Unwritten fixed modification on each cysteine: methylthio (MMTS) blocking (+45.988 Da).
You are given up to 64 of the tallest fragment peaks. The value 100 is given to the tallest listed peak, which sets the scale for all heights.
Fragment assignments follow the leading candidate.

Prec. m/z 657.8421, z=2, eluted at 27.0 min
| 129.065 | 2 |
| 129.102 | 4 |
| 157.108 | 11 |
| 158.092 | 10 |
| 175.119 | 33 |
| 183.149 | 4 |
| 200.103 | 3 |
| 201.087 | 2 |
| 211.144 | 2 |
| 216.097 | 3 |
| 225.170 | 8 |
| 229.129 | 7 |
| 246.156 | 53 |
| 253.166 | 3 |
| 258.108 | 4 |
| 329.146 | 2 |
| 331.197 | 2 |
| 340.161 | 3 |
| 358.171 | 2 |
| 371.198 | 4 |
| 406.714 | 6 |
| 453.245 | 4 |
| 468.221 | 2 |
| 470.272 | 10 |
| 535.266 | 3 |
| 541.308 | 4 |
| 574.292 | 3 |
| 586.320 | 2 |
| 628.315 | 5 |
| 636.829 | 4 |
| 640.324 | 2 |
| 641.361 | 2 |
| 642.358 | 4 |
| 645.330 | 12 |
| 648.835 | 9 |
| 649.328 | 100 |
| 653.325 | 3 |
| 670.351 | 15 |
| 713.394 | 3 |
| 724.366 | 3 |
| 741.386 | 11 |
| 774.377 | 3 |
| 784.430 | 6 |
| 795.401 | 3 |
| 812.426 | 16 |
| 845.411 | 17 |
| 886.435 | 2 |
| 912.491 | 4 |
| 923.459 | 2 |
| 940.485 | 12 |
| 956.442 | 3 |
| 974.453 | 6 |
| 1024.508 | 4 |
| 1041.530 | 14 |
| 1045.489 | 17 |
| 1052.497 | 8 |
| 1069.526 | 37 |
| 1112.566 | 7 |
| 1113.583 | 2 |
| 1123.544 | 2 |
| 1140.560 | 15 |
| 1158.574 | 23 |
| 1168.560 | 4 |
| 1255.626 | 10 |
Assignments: 157.108: y1-H2O | 158.092: y1-NH3 | 175.119: y1 | 200.103: int. AQ | 201.087: int. AE | 229.129: y2-NH3 | 246.156: y2 | 253.166: b2-NH3 | 258.108: int. QE | 329.146: int. AQE | 358.171: y3-NH3 | 371.198: b7²⁺ | 406.714: b8²⁺ | 453.245: b4-NH3 | 470.272: b4 | 535.266: b10²⁺ | 541.308: b5 | 574.292: y5 | 642.358: a6 | 645.330: y6 | 648.835: prec-H2O²⁺ | 649.328: prec-NH3²⁺ | 653.325: b6-NH3 | 670.351: b6 | 713.394: a7 | 724.366: b7-NH3 | 741.386: b7 | 774.377: y7 | 784.430: a8 | 795.401: b8-NH3 | 812.426: b8 | 845.411: y8 | 912.491: a9 | 923.459: b9-NH3 | 940.485: b9 | 956.442: y9-H2O | 974.453: y9 | 1041.530: a10 | 1045.489: y10 | 1052.497: b10-NH3 | 1069.526: b10 | 1112.566: a11 | 1123.544: b11-NH3 | 1140.560: b11 | 1158.574: y11
Interpretation: RLAEAEAAQEAR, 0.99
PTMs: none
Monoisotopic mass: 1313.6688 Da
Error: +0.7 ppm
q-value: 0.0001
Order not fixed by the main ion series: none

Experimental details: Taxon: Marchantia polymorpha. The sample was digested using trypsin. Which instrument and fragmentation? Orbitrap Exploris 480 and HCD.